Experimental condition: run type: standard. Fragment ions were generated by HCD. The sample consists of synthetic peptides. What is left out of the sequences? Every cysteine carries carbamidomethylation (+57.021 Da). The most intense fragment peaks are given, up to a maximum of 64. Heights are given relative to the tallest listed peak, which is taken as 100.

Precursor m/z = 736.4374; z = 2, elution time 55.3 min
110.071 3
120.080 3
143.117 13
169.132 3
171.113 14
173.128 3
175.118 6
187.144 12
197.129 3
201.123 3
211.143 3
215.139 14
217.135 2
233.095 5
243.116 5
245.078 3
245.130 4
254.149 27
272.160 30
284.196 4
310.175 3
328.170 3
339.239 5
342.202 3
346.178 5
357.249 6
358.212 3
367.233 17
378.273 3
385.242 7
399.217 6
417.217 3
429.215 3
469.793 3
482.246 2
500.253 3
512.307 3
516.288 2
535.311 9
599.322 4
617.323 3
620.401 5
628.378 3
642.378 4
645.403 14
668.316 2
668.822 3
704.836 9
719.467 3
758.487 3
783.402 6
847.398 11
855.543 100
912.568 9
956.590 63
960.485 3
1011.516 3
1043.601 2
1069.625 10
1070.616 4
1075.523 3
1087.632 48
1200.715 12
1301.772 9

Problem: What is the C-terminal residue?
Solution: The residue is arginine (R).

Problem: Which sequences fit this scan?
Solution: AVTLMTPLPFLLR
Chance of being right: 99%
Close rivals: -

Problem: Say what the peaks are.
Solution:
120.080  F immonium
143.117  a2
171.113  b2
173.128  internal-VT-28
175.118  y1
187.144  internal-TL-28
197.129  internal-TL-18
201.123  internal-VT
211.143  internal-PL
215.139  internal-TL
217.135  internal-LM-28
233.095  internal-MT
245.130  internal-LM
254.149  b3-18
272.160  b3
328.170  internal-TLM-18
346.178  internal-TLM
357.249  a4
358.212  internal-LPF
367.233  b4-18
385.242  b4
469.793  y8-18^2
516.288  b5
535.311  y9-18^2
599.322  b6-18
617.323  b6
628.378  y5-17
642.378  y11-18^2
645.403  y5
758.487  y6
855.543  y7
956.590  y8
1069.625  y9-18
1070.616  y9-17
1087.632  y9
1200.715  y10
1301.772  y11

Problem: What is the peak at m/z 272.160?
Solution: The signal at m/z 272.160 is annotated b3: the first 3 residues (AVT), charge 1+.